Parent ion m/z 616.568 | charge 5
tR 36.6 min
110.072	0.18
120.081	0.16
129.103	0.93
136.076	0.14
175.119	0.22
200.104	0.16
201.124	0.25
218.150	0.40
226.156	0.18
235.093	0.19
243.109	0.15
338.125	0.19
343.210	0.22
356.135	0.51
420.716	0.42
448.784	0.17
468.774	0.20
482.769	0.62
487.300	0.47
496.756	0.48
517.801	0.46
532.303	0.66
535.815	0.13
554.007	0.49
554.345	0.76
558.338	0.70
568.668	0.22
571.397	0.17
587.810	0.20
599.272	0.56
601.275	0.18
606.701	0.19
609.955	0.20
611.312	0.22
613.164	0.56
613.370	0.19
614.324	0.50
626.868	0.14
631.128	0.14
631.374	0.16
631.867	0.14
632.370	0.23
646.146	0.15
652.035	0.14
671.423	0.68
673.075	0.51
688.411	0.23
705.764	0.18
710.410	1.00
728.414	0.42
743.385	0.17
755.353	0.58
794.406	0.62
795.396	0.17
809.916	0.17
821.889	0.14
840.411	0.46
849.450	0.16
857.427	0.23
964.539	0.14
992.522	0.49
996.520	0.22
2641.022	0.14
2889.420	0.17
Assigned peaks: {"imm(H)": 110.072, "y1": 175.119, "y8 2+": 448.784, "b9 2+": 482.769, "y4": 487.300, "b10 2+": 532.303, "y15 3+": 554.007, "y10-H2O 2+": 554.345, "y5": 558.338, "b16 3+": 568.668, "precursor-NH3 5+": 613.164, "precursor-NH3 5+ 13C": 613.370, "y11 2+": 631.867, "y6": 671.423, "y12 2+": 688.411, "y19 3+": 705.764, "b13 2+": 710.410, "b20 3+": 728.414, "b9": 964.539}
Possible identities:
  LGGRDKSIHVKLDVGKLHTQPKLAAQLR, 90%
Chemical formula: C136H236N44O37 | Matched intensity: 39%

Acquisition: Source organism: Homo sapiens. Proteolytic enzyme: trypsin. The spectra were recorded with HCD fragmentation.